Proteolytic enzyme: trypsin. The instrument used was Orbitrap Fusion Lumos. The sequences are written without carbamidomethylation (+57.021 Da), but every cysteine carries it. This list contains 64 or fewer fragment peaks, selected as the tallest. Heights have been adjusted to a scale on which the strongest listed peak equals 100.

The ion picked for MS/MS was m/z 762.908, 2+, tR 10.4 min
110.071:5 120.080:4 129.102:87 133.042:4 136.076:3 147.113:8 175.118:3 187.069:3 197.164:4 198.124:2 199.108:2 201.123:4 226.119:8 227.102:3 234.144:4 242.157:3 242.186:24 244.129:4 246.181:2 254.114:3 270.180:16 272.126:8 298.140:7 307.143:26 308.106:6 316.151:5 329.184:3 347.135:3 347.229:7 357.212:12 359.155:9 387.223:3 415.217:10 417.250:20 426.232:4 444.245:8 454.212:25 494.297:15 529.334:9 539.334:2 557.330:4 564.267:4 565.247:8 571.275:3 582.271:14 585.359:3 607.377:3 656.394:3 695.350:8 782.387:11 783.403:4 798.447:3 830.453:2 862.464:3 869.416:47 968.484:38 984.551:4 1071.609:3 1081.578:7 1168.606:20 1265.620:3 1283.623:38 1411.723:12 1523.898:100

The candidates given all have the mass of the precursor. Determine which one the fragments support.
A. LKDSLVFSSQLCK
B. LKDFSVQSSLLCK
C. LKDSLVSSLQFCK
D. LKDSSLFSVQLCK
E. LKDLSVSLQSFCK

Candidate C: LKDSLVSSLQFCK.

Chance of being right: 0.99
Fragment annotation: 147.113 is y1; 307.143 is y2; 454.212 is y3; 582.271 is y4; 695.350 is y5; 782.387 is y6; 869.416 is y7; 968.484 is y8; 1081.578 is y9; 1168.606 is y10; 1283.623 is y11; 1411.723 is y12; 242.186 is b2; 357.212 is b3; 444.245 is b4; 557.330 is b5; 656.394 is b6; 830.453 is b8; 1071.609 is b10; 129.102 is y1-H2O; 565.247 is y4-NH3; 1265.620 is y11-H2O; 426.232 is b4-H2O; 529.334 is a5; 201.123 is int SL; 244.129 is int KD; 298.140 is int DSL-H2O; 308.106 is int FC; 316.151 is int DSL; 329.184 is int SLQ; 387.223 is int SLVS; 415.217 is int DSLV; 120.080 is immonium F; 133.042 is immonium C(cam)